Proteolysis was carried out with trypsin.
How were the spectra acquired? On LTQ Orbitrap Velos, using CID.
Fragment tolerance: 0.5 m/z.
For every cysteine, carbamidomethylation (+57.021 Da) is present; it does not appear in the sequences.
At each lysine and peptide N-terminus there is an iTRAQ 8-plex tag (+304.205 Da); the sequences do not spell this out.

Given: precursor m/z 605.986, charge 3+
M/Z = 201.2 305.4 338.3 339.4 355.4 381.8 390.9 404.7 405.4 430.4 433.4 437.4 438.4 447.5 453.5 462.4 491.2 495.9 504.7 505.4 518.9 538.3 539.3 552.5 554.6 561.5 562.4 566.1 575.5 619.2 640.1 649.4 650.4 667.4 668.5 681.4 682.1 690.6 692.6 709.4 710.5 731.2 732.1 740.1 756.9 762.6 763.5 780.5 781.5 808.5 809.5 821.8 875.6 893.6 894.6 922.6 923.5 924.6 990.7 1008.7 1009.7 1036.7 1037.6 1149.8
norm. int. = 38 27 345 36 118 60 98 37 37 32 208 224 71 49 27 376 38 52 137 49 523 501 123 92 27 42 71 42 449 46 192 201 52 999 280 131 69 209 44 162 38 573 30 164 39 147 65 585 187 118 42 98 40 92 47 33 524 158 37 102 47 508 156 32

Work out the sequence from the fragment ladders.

Precursor record: m/z 605.986 | charge 3+ | neutral mass 1814.936 Da.

y-ion series, C-terminus onward, starting at 19.018 (water plus a proton):
y2 338.3: +319.3 = a gap, perhaps R + Y
y3 437.4: +99.1 = V
y4 538.3: +100.9 = T
y5 667.4: +129.1 = E
y6 780.5: +113.1 = L/I
y7 893.6: +113.1 = L/I
y8 1008.7: +115.1 = D
Spacing between the final y ion and MH+: 807.2 = a gap, perhaps A + K(+304.21), after taking off the terminal +304.21

The b series is read from the N-terminus and starts from a proton (1.007):
b1 433.4: +432.4 = Q with the terminal +304.21
b2 562.4: +129.0 = E
b3 709.4: +147.0 = a gap consistent with F, or M(+15.99)
b4 808.5: +99.1 = V
b5 923.5: +115.0 = D
b6 1036.7: +113.2 = L/I
b7 1149.8: +113.1 = L/I

From these steps alone: QE{147.0}VDLLETV{319.3}. Read L as L or I.

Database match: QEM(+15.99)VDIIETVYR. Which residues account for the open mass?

147.0 = M(+15.99) (calculated 147.035)
319.3 = YR (calculated 319.164)
Its calculated mass is 1814.939 Da, and the precursor gives 1814.936.

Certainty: firm
Assignments: 338.3 y2 | 437.4 y3 | 538.3 y4 | 667.4 y5 | 780.5 y6 | 390.9 y6^2 | 893.6 y7 | 447.5 y7^2 | 1008.7 y8 | 504.7 y8^2 | 554.6 y9^2 | 692.6 y11^2 | 433.4 b1 | 562.4 b2 | 709.4 b3 | 355.4 b3^2 | 808.5 b4 | 923.5 b5 | 462.4 b5^2 | 1036.7 b6 | 518.9 b6^2 | 1149.8 b7 | 575.5 b7^2 | 640.1 b8^2 | 690.6 b9^2 | 740.1 b10^2 | 821.8 b11^2 | 649.4 y5-H2O | 762.6 y6-H2O | 381.8 y6-H2O^2 | 875.6 y7-H2O | 495.9 y8-H2O^2 | 731.2 b10-H2O^2 | 405.4 a1 | 681.4 a3 or b9-H2O^2 | 539.3 y4 M+1 | 668.5 y5 M+1 | 710.5 b3 M+1 | 763.5 y6-H2O M+1 | 781.5 y6 M+1 | 809.5 b4 M+1 | 894.6 y7 M+1 | 924.6 b5 M+1 | 1009.7 y8 M+1 | 1037.6 b6 M+1